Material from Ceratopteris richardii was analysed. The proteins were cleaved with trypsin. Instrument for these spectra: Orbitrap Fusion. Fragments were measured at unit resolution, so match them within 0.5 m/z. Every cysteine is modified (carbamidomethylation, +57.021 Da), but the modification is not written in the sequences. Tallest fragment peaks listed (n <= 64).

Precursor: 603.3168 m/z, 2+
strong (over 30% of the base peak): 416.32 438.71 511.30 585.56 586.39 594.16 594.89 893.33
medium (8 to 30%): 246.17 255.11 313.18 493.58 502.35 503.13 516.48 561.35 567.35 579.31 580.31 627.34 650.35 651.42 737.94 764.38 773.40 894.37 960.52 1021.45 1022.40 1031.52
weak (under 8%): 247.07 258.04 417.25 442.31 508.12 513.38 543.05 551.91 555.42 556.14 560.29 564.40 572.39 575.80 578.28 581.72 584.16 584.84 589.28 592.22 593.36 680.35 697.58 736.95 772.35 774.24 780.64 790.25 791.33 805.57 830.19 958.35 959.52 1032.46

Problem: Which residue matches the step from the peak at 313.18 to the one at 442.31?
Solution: The gap comes to 129.13. The residue that fits is glutamate (E), residue mass 129.04.

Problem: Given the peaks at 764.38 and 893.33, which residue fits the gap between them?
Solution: Gap: 128.95 | Match: glutamate (E) | Residue mass: 129.04

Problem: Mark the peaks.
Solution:
m/z 246.17: y2
m/z 416.32: y4
m/z 579.31: y5
m/z 650.35: y6
m/z 764.38: y7
m/z 893.33: y8
m/z 1021.45: y9
m/z 511.30: y9++
m/z 313.18: b3
m/z 442.31: b4
m/z 556.14: b5
m/z 627.34: b6
m/z 790.25: b7
m/z 960.52: b9
m/z 1031.52: b10
m/z 561.35: y5-H2O
m/z 502.35: y9-H2O++
m/z 772.35: b7-H2O
m/z 773.40: b7-NH3
m/z 594.16: parent-H2O++
m/z 417.25: y4 13C
m/z 894.37: y8 13C
m/z 1032.46: b10 13C

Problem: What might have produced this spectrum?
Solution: AIQENAYGLAR (99%)

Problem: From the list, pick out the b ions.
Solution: b3, b4, b5, b6, b7, b9 and b10.

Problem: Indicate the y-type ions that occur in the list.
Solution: y2, y4, y5, y6, y7, y8 and y9.

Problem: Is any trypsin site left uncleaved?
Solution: No site was missed.

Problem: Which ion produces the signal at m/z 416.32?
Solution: The peak at m/z 416.32 belongs to y4, i.e. the last 4 residues (GLAR), charge 1+.